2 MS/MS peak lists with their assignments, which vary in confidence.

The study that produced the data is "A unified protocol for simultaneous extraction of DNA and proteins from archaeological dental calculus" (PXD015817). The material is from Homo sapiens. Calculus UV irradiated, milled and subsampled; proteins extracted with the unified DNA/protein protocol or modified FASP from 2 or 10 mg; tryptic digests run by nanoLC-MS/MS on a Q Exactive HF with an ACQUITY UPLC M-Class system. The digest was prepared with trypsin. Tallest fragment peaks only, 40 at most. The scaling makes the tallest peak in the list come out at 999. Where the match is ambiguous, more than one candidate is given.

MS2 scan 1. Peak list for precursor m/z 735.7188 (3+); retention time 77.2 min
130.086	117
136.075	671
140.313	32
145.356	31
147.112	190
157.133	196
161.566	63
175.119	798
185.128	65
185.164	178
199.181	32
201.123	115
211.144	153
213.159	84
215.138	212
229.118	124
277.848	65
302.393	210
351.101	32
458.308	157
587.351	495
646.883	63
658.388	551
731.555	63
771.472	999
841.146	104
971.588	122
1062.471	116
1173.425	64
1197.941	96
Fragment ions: no assignments
Proposed peptide: no confident match

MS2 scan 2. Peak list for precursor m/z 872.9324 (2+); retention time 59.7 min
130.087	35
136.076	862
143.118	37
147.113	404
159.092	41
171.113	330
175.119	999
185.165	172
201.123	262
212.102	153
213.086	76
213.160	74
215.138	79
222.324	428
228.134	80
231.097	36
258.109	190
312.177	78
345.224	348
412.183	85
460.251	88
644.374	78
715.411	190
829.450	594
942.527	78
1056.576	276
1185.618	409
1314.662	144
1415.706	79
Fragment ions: no assignments
Proposed peptide: none found